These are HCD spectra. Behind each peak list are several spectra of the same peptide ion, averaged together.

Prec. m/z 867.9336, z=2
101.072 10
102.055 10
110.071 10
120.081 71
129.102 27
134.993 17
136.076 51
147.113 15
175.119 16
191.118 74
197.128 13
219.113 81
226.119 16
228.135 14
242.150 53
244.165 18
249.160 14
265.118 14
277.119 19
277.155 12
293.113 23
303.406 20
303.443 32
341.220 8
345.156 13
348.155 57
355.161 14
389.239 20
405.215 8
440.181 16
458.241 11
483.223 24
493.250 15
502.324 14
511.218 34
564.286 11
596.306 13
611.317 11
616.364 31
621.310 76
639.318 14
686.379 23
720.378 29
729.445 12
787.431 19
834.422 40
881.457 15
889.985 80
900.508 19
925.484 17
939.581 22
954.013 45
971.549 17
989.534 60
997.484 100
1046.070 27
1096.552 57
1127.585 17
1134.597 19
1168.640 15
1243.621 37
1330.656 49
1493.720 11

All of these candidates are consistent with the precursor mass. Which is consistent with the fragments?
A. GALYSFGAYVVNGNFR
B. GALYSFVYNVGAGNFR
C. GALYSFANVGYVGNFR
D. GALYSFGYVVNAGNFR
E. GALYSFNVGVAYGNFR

B; GALYSFVYNVGAGNFR.

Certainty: near certain
Peak annotations:
997.484 y9
621.310 y6
120.081 imm. F
1096.552 y10
242.150 b3
136.076 imm. Y
1330.656 y12
834.422 y8
1243.621 y11
720.378 y7
175.119 y1
493.250 y4
639.318 b6
228.135 int(VGA)
564.286 y5
1493.720 y13
611.317 a6
101.072 a2
405.215 b4